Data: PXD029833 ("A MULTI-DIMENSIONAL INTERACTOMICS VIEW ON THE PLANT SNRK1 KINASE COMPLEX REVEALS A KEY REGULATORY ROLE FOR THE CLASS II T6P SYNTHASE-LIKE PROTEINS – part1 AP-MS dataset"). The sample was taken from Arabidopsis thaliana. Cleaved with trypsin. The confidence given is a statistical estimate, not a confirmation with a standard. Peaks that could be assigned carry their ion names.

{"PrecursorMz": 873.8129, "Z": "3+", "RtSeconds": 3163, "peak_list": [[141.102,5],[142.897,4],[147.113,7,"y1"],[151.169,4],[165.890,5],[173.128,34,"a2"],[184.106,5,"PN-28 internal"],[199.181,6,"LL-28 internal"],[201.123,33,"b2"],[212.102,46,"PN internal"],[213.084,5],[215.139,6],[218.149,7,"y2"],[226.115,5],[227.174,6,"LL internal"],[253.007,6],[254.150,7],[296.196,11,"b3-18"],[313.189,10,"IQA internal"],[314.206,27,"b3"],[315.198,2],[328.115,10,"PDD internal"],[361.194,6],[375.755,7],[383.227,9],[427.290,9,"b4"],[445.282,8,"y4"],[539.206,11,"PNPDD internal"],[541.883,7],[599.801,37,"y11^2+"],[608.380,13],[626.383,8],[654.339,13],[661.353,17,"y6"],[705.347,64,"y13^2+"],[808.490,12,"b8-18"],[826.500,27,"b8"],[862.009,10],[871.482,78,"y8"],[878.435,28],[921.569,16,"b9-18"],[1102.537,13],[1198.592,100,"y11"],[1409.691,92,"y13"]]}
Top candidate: TVLLSIQALLSAPNPDDPLSENIAK, probable
PTMs: none
Formula: C116H195N29O39
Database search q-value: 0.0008
Order taken from the database: T1-V2, S5-A8, L9-A12, P13-N14, P15-D17, P18-L19, S20-E21, N22-I23